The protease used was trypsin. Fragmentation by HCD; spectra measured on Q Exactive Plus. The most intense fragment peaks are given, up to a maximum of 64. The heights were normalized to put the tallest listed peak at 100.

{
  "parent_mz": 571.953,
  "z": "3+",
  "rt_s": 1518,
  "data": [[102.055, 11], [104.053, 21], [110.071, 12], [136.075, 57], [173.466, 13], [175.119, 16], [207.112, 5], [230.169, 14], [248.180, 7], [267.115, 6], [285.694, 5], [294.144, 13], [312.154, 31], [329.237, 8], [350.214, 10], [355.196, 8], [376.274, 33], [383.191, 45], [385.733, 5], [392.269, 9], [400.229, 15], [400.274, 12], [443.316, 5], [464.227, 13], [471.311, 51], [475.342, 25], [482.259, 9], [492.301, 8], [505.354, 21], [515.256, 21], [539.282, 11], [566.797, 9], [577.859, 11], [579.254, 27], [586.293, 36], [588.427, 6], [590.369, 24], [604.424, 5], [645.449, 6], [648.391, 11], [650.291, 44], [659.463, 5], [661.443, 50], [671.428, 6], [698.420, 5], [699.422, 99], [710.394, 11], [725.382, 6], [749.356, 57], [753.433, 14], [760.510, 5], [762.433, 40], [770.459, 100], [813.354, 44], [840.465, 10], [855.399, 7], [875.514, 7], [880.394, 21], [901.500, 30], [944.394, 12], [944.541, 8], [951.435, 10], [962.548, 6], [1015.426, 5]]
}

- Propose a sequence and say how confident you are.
  (+229.16)-VAAVEAMYADM(+15.99)AAR (firm, 99%)

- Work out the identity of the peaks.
  Imm-E (102.06), Imm-M (104.05), Imm-Y (136.08), y1 (175.12), tag ion (230.17), b1 (329.24), y4-CH4SO (400.23), b2 (400.27), a3 (443.32), y4 (464.23), b3 (471.31), y5-CH4SO (515.26), y5 (579.25), y6-CH4SO (586.29), y6 (650.29), a5 (671.43), b5 (699.42), y7-CH4SO (749.36), b6 (770.46), y7 (813.35), y8-CH4SO (880.39), b7 (901.50), y8 (944.39), y9-CH4SO (951.44), y9 (1015.43)